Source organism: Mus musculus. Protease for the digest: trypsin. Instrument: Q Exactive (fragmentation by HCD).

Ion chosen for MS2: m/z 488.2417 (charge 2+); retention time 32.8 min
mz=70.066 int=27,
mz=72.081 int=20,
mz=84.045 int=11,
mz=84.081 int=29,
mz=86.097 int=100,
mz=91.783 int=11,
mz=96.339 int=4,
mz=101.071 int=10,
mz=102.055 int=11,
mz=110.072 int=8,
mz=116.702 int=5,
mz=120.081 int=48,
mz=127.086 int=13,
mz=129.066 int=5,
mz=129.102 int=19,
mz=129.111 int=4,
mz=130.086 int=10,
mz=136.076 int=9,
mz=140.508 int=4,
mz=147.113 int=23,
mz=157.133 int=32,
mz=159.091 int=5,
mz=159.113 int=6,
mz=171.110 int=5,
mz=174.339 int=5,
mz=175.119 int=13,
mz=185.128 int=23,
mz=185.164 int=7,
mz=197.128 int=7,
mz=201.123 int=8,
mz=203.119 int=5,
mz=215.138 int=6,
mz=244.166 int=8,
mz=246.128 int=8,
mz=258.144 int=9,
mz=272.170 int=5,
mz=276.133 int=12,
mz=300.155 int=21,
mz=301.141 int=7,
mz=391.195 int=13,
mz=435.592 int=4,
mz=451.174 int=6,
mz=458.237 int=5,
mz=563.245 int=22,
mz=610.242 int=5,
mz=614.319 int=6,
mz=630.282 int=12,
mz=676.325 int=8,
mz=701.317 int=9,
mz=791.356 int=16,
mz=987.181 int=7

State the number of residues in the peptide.
9 residues.

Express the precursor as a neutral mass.
First m/z − 1.00728, then × 2: 974.469 Da.

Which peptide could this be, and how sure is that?
LADLGDSER, firm

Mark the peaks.
imm. E-H2O = 84.045, imm. L/I = 86.097, imm. E = 102.055, a2 = 157.133, y1 = 175.119, b2 = 185.128, b3 = 300.155, y3 = 391.195, y5 = 563.245, y6 = 676.325, y7 = 791.356

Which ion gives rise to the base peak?
The ion at m/z 86.097 is imm. L/I, corresponding to the immonium ion of leucine or isoleucine.

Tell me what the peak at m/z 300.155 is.
Identity of m/z 300.155: b3 - the first 3 residues (LAD), charge 1+.

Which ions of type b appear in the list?
b2 and b3.

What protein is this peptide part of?
G-patch domain and KOW motifs-containing protein (Gpkow, Q56A08), residues 30 to 38.